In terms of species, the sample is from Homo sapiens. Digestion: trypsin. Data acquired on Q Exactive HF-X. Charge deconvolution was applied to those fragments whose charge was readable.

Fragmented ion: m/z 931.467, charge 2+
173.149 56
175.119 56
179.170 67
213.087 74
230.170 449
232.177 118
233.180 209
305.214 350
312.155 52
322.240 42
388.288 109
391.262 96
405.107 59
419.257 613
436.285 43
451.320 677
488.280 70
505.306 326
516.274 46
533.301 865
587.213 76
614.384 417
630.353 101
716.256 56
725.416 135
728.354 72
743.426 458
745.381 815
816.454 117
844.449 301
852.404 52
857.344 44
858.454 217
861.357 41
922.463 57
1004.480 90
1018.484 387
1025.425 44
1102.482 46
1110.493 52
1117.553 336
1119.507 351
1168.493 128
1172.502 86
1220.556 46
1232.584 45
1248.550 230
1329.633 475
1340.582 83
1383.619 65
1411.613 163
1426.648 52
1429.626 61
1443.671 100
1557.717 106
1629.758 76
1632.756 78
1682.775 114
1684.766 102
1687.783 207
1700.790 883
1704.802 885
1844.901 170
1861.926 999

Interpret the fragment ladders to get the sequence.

The precursor appears at m/z 931.467 with charge 2+; its neutral mass is 1860.919 Da.

In the y series, reading runs from the C-terminus and begins at water plus a proton (19.018):
y1 451.320: +432.302 = K(+304.21)
y2 614.384: +163.064 = Y
y3 743.426: +129.042 = E
y4 858.454: +115.028 = D
y5 1018.484: +160.030 = C(+57.02)
y6 1117.553: +99.069 = V
y7 1232.584: +115.031 = D
y8 1329.633: +97.049 = P
y9 1443.671: +114.038 = N
Gap from the last y ion to MH+: 418.26 = N with the terminal +304.21

b ladder, starting at 1.007 for a proton, read from the N-terminus:
b1 419.257: +418.250 = N with the terminal +304.21
b2 533.301: +114.044 = N
b3 630.353: +97.052 = P
b4 745.381: +115.028 = D
b5 844.449: +99.068 = V
b6 1004.480: +160.031 = C(+57.02)
b7 1119.507: +115.027 = D
b8 1248.550: +129.043 = E
b9 1411.613: +163.063 = Y
From the end of the b ladder to the whole peptide (MH+, less water): 432.30 = K(+304.21)

This spectrum was matched to [TMTpro]-NNPDVC[Carbamidomethyl]DEYK[TMTpro], which has a computed mass of 1860.917 Da.

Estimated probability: 0.99
Annotation:
* 1861.926 = precursor
* 533.301 = b2
* 745.381 = b4
* 451.320 = y1
* 419.257 = b1
* 1329.633 = y8
* 743.426 = y3
* 614.384 = y2
* 1018.484 = y5
* 1119.507 = b7
* 305.214 = cleaved tag
* 1117.553 = y6
* 505.306 = a2
* 844.449 = b5
* 1248.550 = b8
* 858.454 = y4
* 1411.613 = b9
* 725.416 = y3-H2O
* 816.454 = a5
* 630.353 = b3
* 1443.671 = y9
* 391.262 = a1
* 1004.480 = b6
* 587.213 = int. PDVC[Carbamidomethyl]D
* 213.087 = int. PD
* 728.354 = b4-NH3
* 1383.619 = a9
* 405.107 = int. C[Carbamidomethyl]DE
* 922.463 = precursor-H2O^2+
* 716.256 = int. PDVC[Carbamidomethyl]DE
* 312.155 = int. PDV
* 1426.648 = y9-NH3
* 516.274 = b2-NH3
* 1220.556 = a8
* 1102.482 = b7-NH3
* 1232.584 = y7